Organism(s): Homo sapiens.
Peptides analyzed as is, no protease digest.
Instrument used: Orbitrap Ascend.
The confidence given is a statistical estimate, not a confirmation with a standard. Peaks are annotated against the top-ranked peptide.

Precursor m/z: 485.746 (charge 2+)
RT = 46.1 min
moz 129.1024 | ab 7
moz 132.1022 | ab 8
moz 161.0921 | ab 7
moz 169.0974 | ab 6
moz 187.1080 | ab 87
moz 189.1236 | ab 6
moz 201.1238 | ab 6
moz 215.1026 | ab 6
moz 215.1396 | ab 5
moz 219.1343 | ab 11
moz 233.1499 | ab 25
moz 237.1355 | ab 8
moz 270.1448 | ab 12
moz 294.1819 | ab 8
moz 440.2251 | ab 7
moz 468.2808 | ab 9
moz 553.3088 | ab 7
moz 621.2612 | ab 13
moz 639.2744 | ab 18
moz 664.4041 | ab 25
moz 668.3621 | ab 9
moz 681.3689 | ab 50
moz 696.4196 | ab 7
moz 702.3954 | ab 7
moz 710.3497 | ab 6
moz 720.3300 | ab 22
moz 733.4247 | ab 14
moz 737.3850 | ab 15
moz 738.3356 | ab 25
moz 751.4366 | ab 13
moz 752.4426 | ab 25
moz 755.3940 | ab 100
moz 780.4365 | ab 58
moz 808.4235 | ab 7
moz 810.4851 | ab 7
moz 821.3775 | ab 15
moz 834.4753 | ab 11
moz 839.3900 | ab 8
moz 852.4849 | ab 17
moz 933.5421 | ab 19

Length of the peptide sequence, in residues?
The peptide is 9 residues long.

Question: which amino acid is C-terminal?
That is leucine or isoleucine (L/I).

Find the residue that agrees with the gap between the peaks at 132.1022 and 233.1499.
The difference is 101.0477, which corresponds to threonine (T), residue mass 101.0477.

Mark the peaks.
132.1022 [y1 +L]; 233.1499 [y2 +T]; 237.1355 [b2 +VH]; 639.2744 [b6]; 738.3356 [b7 +V]; 839.3900 [b8 +T]; 215.1396 [y2-H2O]; 621.2612 [b6-H2O]; 720.3300 [b7-H2O]; 821.3775 [b8-H2O]; 710.3497 [a7]

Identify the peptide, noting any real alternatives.
VHEGDTVTL (almost certain, 99%)
Apparently also in the isolation window: KPLEPVSTV [z=2] - 219.1343 [y2]; 468.2808 [b4]; 664.4041 [b6]; 751.4366 [b7]; 852.4849 [b8]